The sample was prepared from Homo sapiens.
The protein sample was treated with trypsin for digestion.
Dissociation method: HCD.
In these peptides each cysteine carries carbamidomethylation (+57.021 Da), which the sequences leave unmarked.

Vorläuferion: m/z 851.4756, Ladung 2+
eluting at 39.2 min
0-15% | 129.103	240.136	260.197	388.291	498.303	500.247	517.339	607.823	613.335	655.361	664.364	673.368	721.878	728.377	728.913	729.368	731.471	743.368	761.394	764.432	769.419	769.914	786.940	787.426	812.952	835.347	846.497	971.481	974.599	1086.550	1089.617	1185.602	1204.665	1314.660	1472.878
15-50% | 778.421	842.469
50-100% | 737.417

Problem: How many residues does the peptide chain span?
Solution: The peptide has 14 residues.

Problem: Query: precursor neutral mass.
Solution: Subtract 1.00728 from the m/z and multiply the result by 2: 1700.937 Da.

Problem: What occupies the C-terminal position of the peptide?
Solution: The residue is lysine (K).

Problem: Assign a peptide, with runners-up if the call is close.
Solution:
* LDLRDDKDTIEKLK (0.99)

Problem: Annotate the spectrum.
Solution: {"737.42": "y12²⁺", "778.42": "b13²⁺", "842.47": "p-H2O²⁺", "721.88": "b12²⁺", "971.48": "b8", "731.47": "y6", "388.29": "y3", "769.91": "b13-NH3²⁺", "769.42": "b13-H2O²⁺", "129.10": "y1-H2O", "260.20": "y2", "1314.66": "b11", "613.34": "b5", "517.34": "y4", "974.60": "y8", "1185.60": "b10", "1089.62": "y9", "728.91": "y12-NH3²⁺", "846.50": "y7", "500.25": "int DLRD", "498.30": "b4", "1204.67": "y10"}

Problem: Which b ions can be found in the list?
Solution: b4, b5, b8, b10, b11, b12 and b13.